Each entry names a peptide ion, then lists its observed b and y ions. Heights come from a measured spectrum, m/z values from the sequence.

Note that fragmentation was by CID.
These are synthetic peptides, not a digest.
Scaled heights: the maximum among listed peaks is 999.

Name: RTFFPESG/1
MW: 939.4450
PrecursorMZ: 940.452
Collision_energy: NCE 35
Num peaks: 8
389.167 190 y_4
405.224 60 b_3
536.235 70 y_5
552.293 200 b_4
649.346 60 b_5
683.304 10 y_6
778.388 999 b_6
865.420 130 b_7

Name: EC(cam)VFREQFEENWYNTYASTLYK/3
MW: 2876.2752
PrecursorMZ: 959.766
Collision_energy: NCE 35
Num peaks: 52
310.176 69 y_2
341.692 23 y_6++
389.149 34 b_3
423.260 46 y_3
473.748 23 y_8++
475.213 34 b_7++
524.308 115 y_4
530.769 34 y_9++
536.217 46 b_4
548.748 34 b_8++
611.340 310 y_5
612.301 103 y_10++
613.269 92 b_9++
677.790 161 b_10++
682.377 494 y_6
692.318 80 b_5
705.340 103 y_11++
734.812 149 b_11++
762.362 138 y_12++
821.361 138 b_6
826.883 103 y_13++
827.851 758 b_12++
845.440 632 y_7
891.404 161 y_14++
909.383 735 b_13++
946.488 368 y_8
949.420 390 b_7
966.404 34 b_14++
1016.928 344 b_15++
1028.968 69 y_16++
1060.531 884 y_9
1093.489 69 y_17++
1096.488 161 b_8
1098.460 218 b_16++
1133.979 310 b_17++
1171.540 80 y_18++
1177.495 253 b_18++
1223.594 999 y_10
1225.531 184 b_9
1228.018 92 b_19++
1245.074 103 y_19++
1284.560 195 b_20++
1294.608 172 y_20++
1354.573 138 b_10
1366.092 149 b_21++
1374.624 69 y_21++
1409.674 195 y_11
1468.616 115 b_11
1523.717 92 y_12
1652.759 34 y_13
1654.695 34 b_12
1817.759 23 b_13

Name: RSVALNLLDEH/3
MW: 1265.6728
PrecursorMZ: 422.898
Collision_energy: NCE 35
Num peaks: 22
156.077 20 y_1
200.577 10 y_3++
257.119 80 y_4++
264.169 80 b_5++
285.119 40 y_2
313.661 160 y_5++
321.190 190 b_6++
343.209 20 b_3
370.682 260 y_6++
377.732 669 b_7++
400.146 659 y_3
414.246 190 b_4
434.274 180 b_8++
491.788 20 b_9++
513.230 999 y_4
527.330 210 b_5
555.793 50 y_10++
556.309 50 b_10++
626.314 190 y_5
641.373 519 b_6
740.357 60 y_6
754.457 140 b_7

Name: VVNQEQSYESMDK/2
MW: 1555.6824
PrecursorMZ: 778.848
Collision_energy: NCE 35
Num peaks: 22
262.140 40 y_2
313.187 20 b_3
393.180 40 y_3
441.246 50 b_4
480.212 240 y_4
570.288 100 b_5
609.255 140 y_5
622.759 20 y_10++
679.780 999 y_11++
698.347 90 b_6
729.314 90 y_12++
772.318 90 y_6
859.350 300 y_7
948.442 50 b_8
987.409 300 y_8
1077.485 100 b_9
1116.451 320 y_9
1164.517 40 b_10
1244.510 120 y_10
1295.557 20 b_11
1358.553 210 y_11
1410.584 40 b_12

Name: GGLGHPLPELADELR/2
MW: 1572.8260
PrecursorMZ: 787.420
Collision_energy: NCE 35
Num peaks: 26
288.203 40 y_2
417.246 50 y_3
422.215 300 b_5
423.222 50 y_7++
471.748 20 y_8++
519.267 30 b_6
532.273 20 y_4
576.817 10 y_10++
603.310 30 y_5
632.352 150 b_7
645.346 60 y_11++
673.857 20 y_12++
700.364 10 b_14++
716.394 50 y_6
730.399 30 y_13++
845.436 10 y_7
858.447 30 b_9
942.489 290 y_8
971.531 30 b_10
1042.568 20 b_11
1055.573 50 y_9
1152.626 999 y_10
1157.595 60 b_12
1286.638 60 b_13
1289.685 10 y_11
1399.722 10 b_14